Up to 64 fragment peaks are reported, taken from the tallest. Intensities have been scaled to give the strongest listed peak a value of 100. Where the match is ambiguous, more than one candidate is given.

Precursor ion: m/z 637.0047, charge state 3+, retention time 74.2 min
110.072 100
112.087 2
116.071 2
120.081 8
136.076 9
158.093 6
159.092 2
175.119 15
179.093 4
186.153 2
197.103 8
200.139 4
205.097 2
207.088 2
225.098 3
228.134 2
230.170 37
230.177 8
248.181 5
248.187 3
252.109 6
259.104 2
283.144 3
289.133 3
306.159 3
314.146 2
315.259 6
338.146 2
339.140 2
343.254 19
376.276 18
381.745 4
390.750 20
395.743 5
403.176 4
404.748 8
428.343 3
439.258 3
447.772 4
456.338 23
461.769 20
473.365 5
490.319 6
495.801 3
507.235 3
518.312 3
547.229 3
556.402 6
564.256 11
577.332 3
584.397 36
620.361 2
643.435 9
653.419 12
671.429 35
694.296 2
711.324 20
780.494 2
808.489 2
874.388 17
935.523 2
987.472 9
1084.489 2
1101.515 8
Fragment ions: y1 (175.119) | y2 (306.159) | y4 (507.235) | y5 (564.256) | y6 (711.324) | y7 (874.388) | y8 (987.472) | y9 (1101.515) | b1 (343.254) | b2 (456.338) | b3 (584.397) | b4 (671.429) | b5 (808.489) | b5++ (404.748) | b6++ (461.769) | b7++ (518.312) | y1-NH3 (158.093) | y2-NH3 (289.133) | y3-NH3 (403.176) | y5-NH3 (547.229) | y6-NH3 (694.296) | y9-NH3 (1084.489) | b4-H2O (653.419) | b5-H2O++ (395.743) | a1 (315.259) | a2 (428.343) | a3 (556.402) | a4 (643.435) | a5 (780.494) | internal SH-CO (197.103) | internal NL-CO (200.139) | internal FG (205.097) | internal SH-H2O (207.088) | internal SH (225.098) | internal NL (228.134) | internal HN (252.109) | internal GSN (259.104) | internal SHN (339.140) | imm(H) (110.072) | imm(R-NH3) (112.087) | imm(F) (120.081) | imm(Y) (136.076) | intact tag (230.170)
Possible identities:
1. [TMT6plex]-LLQSHNLYFGSNMR (confidence 99%)
Modifications: a TMT 6/10/11-plex tag on the N-terminus
Molecular formula: C82[13C]4H134N23[15N]O23S
Precursor error: +2.3 ppm
Explained intensity: 82%
Backbone bonds with an ion: 12 of 13
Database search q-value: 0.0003
From protein: Nuclear pore complex protein Nup85 (NUP85, Q9BW27)
Residues the ladder does not order: S11-N12

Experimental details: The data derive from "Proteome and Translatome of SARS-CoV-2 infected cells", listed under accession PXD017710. The biological source of the sample is Homo sapiens. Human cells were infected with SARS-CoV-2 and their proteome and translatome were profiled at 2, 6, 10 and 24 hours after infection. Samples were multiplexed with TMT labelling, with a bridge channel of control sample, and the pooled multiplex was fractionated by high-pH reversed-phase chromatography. The sample: run type: fraction series; material: cells; fraction: 8. Digestion protease: trypsin. Measured on Q Exactive HF (HCD).